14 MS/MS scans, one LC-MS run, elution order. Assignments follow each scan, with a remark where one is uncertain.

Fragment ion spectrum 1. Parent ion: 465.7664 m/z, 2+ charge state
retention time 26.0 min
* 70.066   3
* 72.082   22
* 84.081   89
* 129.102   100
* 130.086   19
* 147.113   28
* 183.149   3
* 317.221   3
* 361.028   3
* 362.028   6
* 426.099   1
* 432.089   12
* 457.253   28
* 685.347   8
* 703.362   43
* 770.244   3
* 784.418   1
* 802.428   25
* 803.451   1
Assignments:
* 147.113 = y1+ +K
* 317.221 = y3+ +AV
* 703.362 = y6+ +EQE
* 802.428 = y7+ +V
* 685.347 = b6+
* 784.418 = b7+ +V
* 129.102 = y1-H2O+
* 130.086 = y1-NH3+
* 457.253 = prec-NH3++
* 72.082 = Imm-V
* 84.081 = Imm-K-NH3
Peptide call: KVEQEAVK
Probability: 0.99
Lower-ranked matches: none close
Monoisotopic mass: 929.5182 Da; Protein: Colicin S4 and filamentous phage transport system (tolA, Q88NI6); Residues: 89-96

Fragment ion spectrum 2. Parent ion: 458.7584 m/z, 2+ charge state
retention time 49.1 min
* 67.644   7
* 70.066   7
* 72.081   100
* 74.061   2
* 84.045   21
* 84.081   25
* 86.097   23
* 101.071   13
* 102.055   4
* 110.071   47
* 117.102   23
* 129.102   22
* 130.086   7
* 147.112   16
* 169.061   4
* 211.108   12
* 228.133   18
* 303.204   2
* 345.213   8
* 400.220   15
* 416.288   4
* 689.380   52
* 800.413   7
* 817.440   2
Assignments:
* 147.112 = y1+ +K
* 303.204 = y3+ +GV
* 416.288 = y4+ +L
* 689.380 = y7+ +SGE
* 817.440 = y8+ +Q
* 228.133 = b2+ +VQ
* 129.102 = y1-H2O+
* 130.086 = y1-NH3+
* 800.413 = y8-NH3+
* 400.220 = y8-H2O++
* 211.108 = b2-NH3+
* 72.081 = Imm-V
* 84.045 = Imm-E-H2O
* 84.081 = Imm-K-NH3
* 86.097 = Imm-L/I
* 101.071 = Imm-Q
* 102.055 = Imm-E
Peptide call: VQSGELGVK
Probability: 0.99
Lower-ranked matches: none close
Monoisotopic mass: 915.5025 Da; Protein: DNA polymerase I (polA, Q88RK6); Residues: 540-548

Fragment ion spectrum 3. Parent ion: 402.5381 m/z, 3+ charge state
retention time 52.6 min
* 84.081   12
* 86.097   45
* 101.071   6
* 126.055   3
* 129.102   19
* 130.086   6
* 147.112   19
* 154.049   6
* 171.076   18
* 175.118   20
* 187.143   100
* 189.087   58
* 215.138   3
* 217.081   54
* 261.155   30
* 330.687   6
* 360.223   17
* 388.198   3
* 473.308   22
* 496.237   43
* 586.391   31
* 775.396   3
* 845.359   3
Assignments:
* 147.112 = y1+ +K
* 330.687 = y5++
* 775.396 = y6+ +D
* 388.198 = y6++
* 496.237 = y8++ +TD
* 215.138 = b2+ +TL
* 129.102 = y1-H2O+
* 130.086 = y1-NH3+
* 187.143 = a2+
* 189.087 = int TD-CO
* 217.081 = int TD
* 84.081 = Imm-K-NH3
* 86.097 = Imm-L/I
Peptide call: TLTDDERLDK
Probability: 0.90
Lower-ranked matches: none close
Monoisotopic mass: 1204.5935 Da; Protein: UPF0434 protein PP_1901 (PP_1901, Q88LM8); Residues: 52-61

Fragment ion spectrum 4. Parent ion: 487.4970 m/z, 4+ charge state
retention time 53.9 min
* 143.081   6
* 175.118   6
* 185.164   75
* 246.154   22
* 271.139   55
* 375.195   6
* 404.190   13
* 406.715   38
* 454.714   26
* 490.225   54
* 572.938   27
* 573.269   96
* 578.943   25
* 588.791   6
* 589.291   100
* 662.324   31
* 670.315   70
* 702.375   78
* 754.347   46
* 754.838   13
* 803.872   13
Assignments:
* 175.118 = y1+ +R
* 670.315 = y6+
* 404.190 = y7++ +H
* 454.714 = y8++ +T
* 754.347 = y13++
* 578.943 = y15+++ +QV
* 185.164 = a2+
Peptide call: LVQVAQREDTHGYSTSR
Probability: 0.90
Lower-ranked matches: none close
Monoisotopic mass: 1945.9606 Da; Protein: Aminotransferase (alaC, Q88PN2); Residues: 58-74

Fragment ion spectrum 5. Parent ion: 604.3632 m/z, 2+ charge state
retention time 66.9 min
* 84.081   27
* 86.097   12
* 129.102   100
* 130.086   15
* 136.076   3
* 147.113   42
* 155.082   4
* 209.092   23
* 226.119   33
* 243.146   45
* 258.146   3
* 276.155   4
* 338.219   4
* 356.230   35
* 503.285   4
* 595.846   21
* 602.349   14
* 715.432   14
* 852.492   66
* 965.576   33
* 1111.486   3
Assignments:
* 147.113 = y1+ +K
* 276.155 = y2+ +E
* 503.285 = y4+ +NL
* 602.349 = y5+ +V
* 715.432 = y6+ +I
* 852.492 = y7+ +H
* 965.576 = y8+ +I
* 243.146 = b2+ +NK
* 356.230 = b3+ +I
* 129.102 = y1-H2O+
* 130.086 = y1-NH3+
* 258.146 = y2-H2O+
* 226.119 = b2-NH3+
* 338.219 = b3-H2O+
* 595.846 = prec-NH3++
* 84.081 = Imm-K-NH3
* 86.097 = Imm-L/I
Peptide call: NKIHIVNLEK
Probability: 0.99
Lower-ranked matches: none close
Monoisotopic mass: 1206.7085 Da; Protein: Small ribosomal subunit protein uS2 (rpsB, Q88MI0); Residues: 36-45

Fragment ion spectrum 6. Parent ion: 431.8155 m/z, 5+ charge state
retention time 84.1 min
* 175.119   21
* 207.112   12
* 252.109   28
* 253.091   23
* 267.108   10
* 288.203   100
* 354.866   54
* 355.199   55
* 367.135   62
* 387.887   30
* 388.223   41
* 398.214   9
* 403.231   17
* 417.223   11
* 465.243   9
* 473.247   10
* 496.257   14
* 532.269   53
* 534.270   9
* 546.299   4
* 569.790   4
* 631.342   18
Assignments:
* 398.214 = y3+ +NHK
* 417.223 = y7++
* 534.270 = y9++ +AY
* 569.790 = y10++ +A
* 252.109 = b3+ +GGH
* 367.135 = b4+ +D
Peptide call: GGHDPYKVYAAYHQAVNHK
Probability: 0.90
Lower-ranked matches: none close
Monoisotopic mass: 2154.0395 Da; Protein: Pyruvate dehydrogenase E1 component (aceE, Q88QZ5); Residues: 356-374

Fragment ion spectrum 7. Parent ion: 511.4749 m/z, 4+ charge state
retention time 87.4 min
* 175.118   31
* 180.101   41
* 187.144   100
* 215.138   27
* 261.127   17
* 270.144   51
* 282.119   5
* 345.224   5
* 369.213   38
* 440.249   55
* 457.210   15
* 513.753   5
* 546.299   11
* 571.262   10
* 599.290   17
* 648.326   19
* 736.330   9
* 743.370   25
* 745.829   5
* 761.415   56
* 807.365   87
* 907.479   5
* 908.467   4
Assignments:
* 175.118 = y1+ +R
* 345.224 = y3+ +AV
* 546.299 = y5+ +NS
* 457.210 = y8++ +DDH
* 513.753 = y9++ +L
* 571.262 = y10++ +D
* 745.829 = y13++ +FSD
Peptide call: GDGSHVFSDDLDDHNSAVR
Probability: 0.90
Lower-ranked matches: none close
Monoisotopic mass: 2041.8726 Da; Protein: Endolytic murein transglycosylase (yceG, Q88LL2); Residues: 320-338

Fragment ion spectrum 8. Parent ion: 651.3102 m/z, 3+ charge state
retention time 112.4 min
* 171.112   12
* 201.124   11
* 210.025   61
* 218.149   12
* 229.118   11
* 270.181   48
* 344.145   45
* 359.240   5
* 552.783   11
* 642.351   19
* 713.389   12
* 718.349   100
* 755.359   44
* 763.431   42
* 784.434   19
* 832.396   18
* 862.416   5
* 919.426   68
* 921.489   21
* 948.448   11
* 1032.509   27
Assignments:
* 359.240 = y3+ +LAR
* 642.351 = y6+ +PAD
* 713.389 = y7+ +A
* 784.434 = y8+ +A
* 921.489 = y9+ +H
* 755.359 = y14++
* 229.118 = b2+ +LD
* 344.145 = b3+ +D
* 201.124 = a2+
Peptide call: LDDVAEEC[Carbamidomethyl]VHAAPADLAR
Probability: 0.90
Lower-ranked matches: none close
Monoisotopic mass: 1950.9105 Da; Protein: NADH-quinone oxidoreductase subunit G (nuoG, Q88FH2); Residues: 435-452
Probably mixed in: GLVISNPPYGER/2 at m/z 651.35, with b2+ 171.112, b3+ 270.181, y6+ 718.349, y7+ 832.396, y8+ 919.426, y9+ 1032.509

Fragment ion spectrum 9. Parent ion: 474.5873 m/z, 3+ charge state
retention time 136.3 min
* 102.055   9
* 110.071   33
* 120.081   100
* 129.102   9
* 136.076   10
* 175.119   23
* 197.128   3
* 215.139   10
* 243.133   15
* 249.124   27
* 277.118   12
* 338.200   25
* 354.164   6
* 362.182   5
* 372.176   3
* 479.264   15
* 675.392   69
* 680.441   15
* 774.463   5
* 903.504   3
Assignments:
* 175.119 = y1+ +R
* 675.392 = y5+
* 338.200 = y5++
* 774.463 = y6+ +V
* 903.504 = y7+ +E
* 277.118 = b2+ +FE
* 249.124 = a2+
* 197.128 = int VP
* 215.139 = int EL-CO
* 243.133 = int EL
* 354.164 = int EEL-H2O
* 372.176 = int EEL
* 102.055 = Imm-E
* 120.081 = Imm-F
Peptide call: FEELEVPFQKR
Probability: 0.99
Lower-ranked matches: none close
Monoisotopic mass: 1420.7351 Da; Protein: Lactoylglutathione lyase (gloA, Q88GF8); Residues: 135-145

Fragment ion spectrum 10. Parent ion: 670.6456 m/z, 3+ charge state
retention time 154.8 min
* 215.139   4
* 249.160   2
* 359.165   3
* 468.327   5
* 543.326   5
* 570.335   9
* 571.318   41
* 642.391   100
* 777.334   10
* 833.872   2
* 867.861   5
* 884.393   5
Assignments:
* 777.334 = y13++
* 833.872 = y14++ +I
* 884.393 = y15++ +T
* 215.139 = a2+
Peptide call: ELTIDEAGFEREMDAQR
Probability: 0.60
Lower-ranked matches: none close

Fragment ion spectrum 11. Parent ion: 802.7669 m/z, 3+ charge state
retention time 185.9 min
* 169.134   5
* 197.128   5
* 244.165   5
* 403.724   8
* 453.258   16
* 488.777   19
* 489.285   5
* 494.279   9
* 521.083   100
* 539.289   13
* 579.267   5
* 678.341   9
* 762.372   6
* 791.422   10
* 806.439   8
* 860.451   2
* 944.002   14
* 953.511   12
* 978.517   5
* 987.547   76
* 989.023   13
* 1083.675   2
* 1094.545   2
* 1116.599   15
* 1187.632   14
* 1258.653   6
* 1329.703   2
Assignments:
* 579.267 = y5+
* 678.341 = y6+ +V
* 791.422 = y7+ +L
* 987.547 = y9+ +PV
* 494.279 = y9++
* 1116.599 = y10+ +E
* 1187.632 = y11+ +A
* 1258.653 = y12+ +A
* 1329.703 = y13+ +A
* 978.517 = b11+
* 953.511 = y19-H2O++
* 989.023 = y20-H2O++
* 169.134 = int PV-CO
* 197.128 = int PV
Peptide call: TAPAAAVEPVAVAAAEPVLVETSSR
Probability: 0.90
Lower-ranked matches: none close
Monoisotopic mass: 2405.2802 Da; Protein: Chromosomal replication initiator protein DnaA (dnaA, P0A116); Residues: 110-134

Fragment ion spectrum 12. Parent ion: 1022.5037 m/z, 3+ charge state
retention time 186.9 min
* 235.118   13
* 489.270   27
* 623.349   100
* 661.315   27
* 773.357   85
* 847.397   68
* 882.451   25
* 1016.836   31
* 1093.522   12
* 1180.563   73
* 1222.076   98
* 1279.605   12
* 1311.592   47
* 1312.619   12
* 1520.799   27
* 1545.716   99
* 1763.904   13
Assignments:
* 489.270 = y4+
* 661.315 = y6+ +GD
* 847.397 = y7+ +W
* 1093.522 = y9+ +FV
* 1180.563 = y10+ +S
* 1311.592 = y11+ +M
* 1545.716 = y13+ +PH
* 773.357 = y13++
* 1222.076 = y21++
* 623.349 = b6+
* 1520.799 = b14+
* 1016.836 = prec-NH3+++
* 235.118 = int PH
Peptide call: [Gln->pyro-Glu]-QGVLKNPHSFINTTPHMSFVWGDDNIK
Probability: 0.90
Lower-ranked matches: none close
Monoisotopic mass: 3064.4865 Da; Protein: Probable malate:quinone oxidoreductase 2 (mqo2, Q88NF9); Residues: 104-130

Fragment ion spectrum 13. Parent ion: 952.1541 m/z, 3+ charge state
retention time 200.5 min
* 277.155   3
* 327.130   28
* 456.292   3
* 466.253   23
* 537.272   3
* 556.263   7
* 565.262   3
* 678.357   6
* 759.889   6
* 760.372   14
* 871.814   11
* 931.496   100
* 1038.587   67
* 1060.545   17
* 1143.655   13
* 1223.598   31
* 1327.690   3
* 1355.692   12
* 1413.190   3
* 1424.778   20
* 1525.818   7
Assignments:
* 456.292 = y4+
* 931.496 = y9+
* 466.253 = y9++
* 1060.545 = y10+ +E
* 1223.598 = y11+ +Y
* 760.372 = b6+
* 565.262 = b10++
* 1355.692 = b12+ +IL
* 678.357 = b12++
* 759.889 = b13++ +Y
* 556.263 = b10-H2O++
* 277.155 = int LY
Peptide call: MLREETPGQSILYLYEPGSYAPLAR
Probability: 0.90
Lower-ranked matches: none close
Monoisotopic mass: 2853.4371 Da; Protein: Rhs-related protein (PP_3108, Q88I91); Residues: 1137-1161

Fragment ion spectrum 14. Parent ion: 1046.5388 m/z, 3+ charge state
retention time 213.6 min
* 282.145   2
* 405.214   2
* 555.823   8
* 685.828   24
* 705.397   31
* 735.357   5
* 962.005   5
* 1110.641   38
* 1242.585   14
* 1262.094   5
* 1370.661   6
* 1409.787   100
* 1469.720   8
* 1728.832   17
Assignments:
* 1110.641 = y9+
* 555.823 = y9++
* 1409.787 = y12+ +PTT
* 705.397 = y12++
* 405.214 = b3+ +YLQ
* 1242.585 = b10+
* 1370.661 = b11+ +Q
* 685.828 = b11++
* 1469.720 = b12+ +V
* 735.357 = b12++
* 1728.832 = b14+ +C[Carbamidomethyl]V
Peptide call: YLQLC[Carbamidomethyl]AEHNIQVC[Carbamidomethyl]VPTTPAQIYHLLR
Probability: 0.60
Lower-ranked matches: none close

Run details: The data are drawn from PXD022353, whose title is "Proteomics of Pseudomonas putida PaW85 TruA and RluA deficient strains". The material is from Pseudomonas putida KT2440. Conditions of this sample: strain: PaW85 (KT2440 isogenic); material: whole cells; genotype: wild type; medium: M9 glucose + casamino acids; time: mid-log phase. Peptides were generated by digestion with trypsin. Data were collected on LTQ Orbitrap XL.